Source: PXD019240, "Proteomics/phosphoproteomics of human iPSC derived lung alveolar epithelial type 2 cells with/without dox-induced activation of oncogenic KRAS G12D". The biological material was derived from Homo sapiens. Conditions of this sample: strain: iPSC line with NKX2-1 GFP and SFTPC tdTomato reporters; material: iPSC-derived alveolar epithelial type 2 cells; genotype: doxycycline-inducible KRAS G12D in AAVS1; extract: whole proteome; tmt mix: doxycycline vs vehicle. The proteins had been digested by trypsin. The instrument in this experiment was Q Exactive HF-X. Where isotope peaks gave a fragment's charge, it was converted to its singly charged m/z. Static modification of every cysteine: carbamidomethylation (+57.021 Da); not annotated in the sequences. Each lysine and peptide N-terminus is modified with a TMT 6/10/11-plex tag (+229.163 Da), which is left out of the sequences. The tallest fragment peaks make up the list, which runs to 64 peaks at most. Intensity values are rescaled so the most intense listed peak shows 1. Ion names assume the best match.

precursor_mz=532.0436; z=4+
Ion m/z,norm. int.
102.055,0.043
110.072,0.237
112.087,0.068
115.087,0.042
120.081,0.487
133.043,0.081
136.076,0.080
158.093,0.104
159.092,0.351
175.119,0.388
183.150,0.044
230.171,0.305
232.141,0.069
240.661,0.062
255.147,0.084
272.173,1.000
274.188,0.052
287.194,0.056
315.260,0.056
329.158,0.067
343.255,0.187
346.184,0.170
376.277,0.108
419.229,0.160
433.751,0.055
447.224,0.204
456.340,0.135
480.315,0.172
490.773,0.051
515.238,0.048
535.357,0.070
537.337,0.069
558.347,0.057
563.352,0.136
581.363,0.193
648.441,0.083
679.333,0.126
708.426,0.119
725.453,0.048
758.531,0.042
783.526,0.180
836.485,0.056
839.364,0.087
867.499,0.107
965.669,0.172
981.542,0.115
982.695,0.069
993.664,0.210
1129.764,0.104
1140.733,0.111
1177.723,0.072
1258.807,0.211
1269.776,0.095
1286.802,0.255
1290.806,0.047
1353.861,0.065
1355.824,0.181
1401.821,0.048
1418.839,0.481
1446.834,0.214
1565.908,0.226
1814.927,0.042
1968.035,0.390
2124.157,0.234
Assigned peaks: y1 175.12, y2 232.14, y3 346.18, y5 679.33, y6 839.36, b1 287.19, b7 1286.80, b8 1446.83, y1-NH3 158.09, y3-NH3 329.16, y4-NH3 515.24, b3-NH3 783.53, b5-NH3 993.66, b6-NH3 1140.73, b7-NH3 1269.78, a7 1258.81, a8 1418.84, immonium E 102.06, immonium R-NH3 112.09, immonium F 120.08, immonium C(cam) 133.04, immonium W 159.09, cleaved tag 230.17
Top hit: GKRPIFECFWNGR
Posterior probability: 0.99
Chemical formula: C92[13C]8H151N25[15N]2O22S
Calculated monoisotopic mass: 2124.1457 Da
Error: -0.2 ppm
Intensity explained: 43%
Protein: Structural maintenance of chromosomes flexible hinge domain-containing protein 1 (SMCHD1, A6NHR9)
Residues whose order the peaks leave open: K2-E7, F9-W10